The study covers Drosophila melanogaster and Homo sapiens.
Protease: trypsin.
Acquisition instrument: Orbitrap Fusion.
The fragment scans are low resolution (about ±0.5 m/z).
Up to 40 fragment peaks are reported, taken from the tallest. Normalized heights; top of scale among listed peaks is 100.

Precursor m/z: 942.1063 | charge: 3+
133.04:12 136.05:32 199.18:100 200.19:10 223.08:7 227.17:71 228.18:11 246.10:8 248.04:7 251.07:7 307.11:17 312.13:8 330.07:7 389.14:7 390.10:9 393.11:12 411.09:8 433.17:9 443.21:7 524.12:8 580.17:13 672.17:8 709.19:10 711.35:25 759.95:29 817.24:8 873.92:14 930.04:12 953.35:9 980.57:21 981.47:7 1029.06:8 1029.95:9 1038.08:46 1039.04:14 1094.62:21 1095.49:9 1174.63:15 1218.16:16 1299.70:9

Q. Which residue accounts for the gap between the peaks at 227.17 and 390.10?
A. Delta = 162.93; match: tyrosine (Y) (residue mass 163.06).

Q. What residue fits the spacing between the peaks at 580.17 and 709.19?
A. The interval measures 129.02 and matches glutamate (E), residue mass 129.04.

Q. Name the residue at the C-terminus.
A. Residue: lysine (K).

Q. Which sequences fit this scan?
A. IIYSC[Carbamidomethyl]IDTLLNPHSEDMLEC[Carbamidomethyl]LC[Carbamidomethyl]K (prob. 99%)

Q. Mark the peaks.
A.
- 199.18: a2+
- 227.17: b2+
- 1038.08: y17++
- 136.05: imm(Y)
- 759.95: y12++
- 711.35: y11++
- 980.57: y16++
- 1094.62: y18++
- 307.11: y2+
- 1218.16: y20++
- 1174.63: y19++ or b10-H2O+
- 580.17: y4+
- 930.04: y15++
- 709.19: y5+
- 390.10: b3+
- 1299.70: y21++
- 433.17: b7++
- 953.35: y7+
- 1029.06: y17-H2O++
- 817.24: y13++

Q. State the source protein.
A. Eukaryotic translation initiation factor 4G1, isoform B (eIF4G1, A8DZ29, Drosophila melanogaster), residues 1166 to 1188.

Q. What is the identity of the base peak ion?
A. m/z 199.18 is due to a2+, that is, the first 2 residues (II), charge 1+, minus CO.

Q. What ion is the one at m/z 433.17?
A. You are looking at b7++ at m/z 433.17, which corresponds to the first 7 residues (IIYSCID), charge 2+.